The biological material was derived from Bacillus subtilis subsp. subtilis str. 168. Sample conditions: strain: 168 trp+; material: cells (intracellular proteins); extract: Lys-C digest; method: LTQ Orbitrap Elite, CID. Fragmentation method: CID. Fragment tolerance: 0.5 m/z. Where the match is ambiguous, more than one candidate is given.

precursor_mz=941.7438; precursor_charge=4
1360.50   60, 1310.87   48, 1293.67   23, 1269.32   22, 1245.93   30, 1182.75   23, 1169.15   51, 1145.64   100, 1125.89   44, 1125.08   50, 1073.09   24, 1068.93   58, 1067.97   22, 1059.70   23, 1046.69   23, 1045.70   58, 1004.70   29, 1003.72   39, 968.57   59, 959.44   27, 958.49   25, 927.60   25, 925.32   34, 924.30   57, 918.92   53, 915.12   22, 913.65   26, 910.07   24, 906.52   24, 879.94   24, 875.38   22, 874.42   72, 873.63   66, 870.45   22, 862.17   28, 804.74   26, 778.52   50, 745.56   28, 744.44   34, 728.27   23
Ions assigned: 873.63 (y8+), 1360.50 (b26++), 968.57 (b19++), 1068.93 (b21++), 1045.70 (y10+), 918.92 (b18++), 1125.08 (b22++), 1310.87 (b25++), 744.44 (y7+), 927.60 (y9-NH3+), 910.07 (b18-H2O++), 1059.70 (b21-H2O++), 1046.69 (y10+ isotope), 915.12 (y17++)
Likeliest peptide: LN(+0.98)GGAMRVPTPN(+0.98)VSLVDLVAELNQEVTAEEVNAALK, speculative, 35% or LN(+0.98)GGAMR(+0.98)VPTPNVSLVDLVAELNQEVTAEEVNAALK, speculative, 15% or LN(+0.98)GGAMRVPTPNVSLVDLVAELNQEVTAEEVNAALK picked at isotope +1, speculative, 5% or LN(+0.98)GGAMRVPTPNVSLVDLVAELNQEVTAEEVN(+0.98)AALK, speculative, 5% or something unlisted, tentative, 40%